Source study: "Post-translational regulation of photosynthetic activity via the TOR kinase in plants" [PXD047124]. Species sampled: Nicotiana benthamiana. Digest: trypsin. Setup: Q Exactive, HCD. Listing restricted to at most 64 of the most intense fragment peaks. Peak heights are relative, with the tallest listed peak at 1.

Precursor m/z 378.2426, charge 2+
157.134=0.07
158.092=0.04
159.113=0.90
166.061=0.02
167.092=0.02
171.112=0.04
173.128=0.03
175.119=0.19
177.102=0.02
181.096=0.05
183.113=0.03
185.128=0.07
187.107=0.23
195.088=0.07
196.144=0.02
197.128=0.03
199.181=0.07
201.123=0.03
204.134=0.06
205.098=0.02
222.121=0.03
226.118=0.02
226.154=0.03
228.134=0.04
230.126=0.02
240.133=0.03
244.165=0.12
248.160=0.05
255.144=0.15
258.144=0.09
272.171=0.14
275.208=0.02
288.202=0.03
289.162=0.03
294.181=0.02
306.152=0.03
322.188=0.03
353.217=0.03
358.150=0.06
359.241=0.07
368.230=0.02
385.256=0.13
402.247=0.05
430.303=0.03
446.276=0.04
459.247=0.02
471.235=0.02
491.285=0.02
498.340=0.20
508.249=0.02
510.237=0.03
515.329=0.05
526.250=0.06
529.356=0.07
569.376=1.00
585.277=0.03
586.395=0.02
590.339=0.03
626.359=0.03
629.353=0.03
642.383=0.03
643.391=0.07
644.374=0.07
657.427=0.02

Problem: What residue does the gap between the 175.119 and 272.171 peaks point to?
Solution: Measured gap 97.052 versus residue mass 97.053: a match to proline (P).

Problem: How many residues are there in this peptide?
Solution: The peptide is 7 residues long.

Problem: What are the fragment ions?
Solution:
ion	m/z
y1 +R	175.119
y2 +P	272.171
y3 +I	385.256
y4 +L	498.340
y5 +A	569.376
b2 +SV	187.107
b3 +A	258.144
y1-NH3	158.092
y2-NH3	255.144
y3-NH3	368.230
b3-H2O	240.133
b4-H2O	353.217
a2	159.113
internal AL-CO	157.134
internal VA	171.112
internal AL	185.128

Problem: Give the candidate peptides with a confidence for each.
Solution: SVALIPR
Reliability: secure, 98%
Next best: none

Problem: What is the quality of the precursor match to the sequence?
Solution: Theoretical m/z = 378.2423, thus error = +0.7 ppm.

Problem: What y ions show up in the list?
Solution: y1, y2, y3, y4 and y5.

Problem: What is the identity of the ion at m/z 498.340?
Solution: m/z 498.340 = y4; the last 4 residues (LIPR), charge 1+.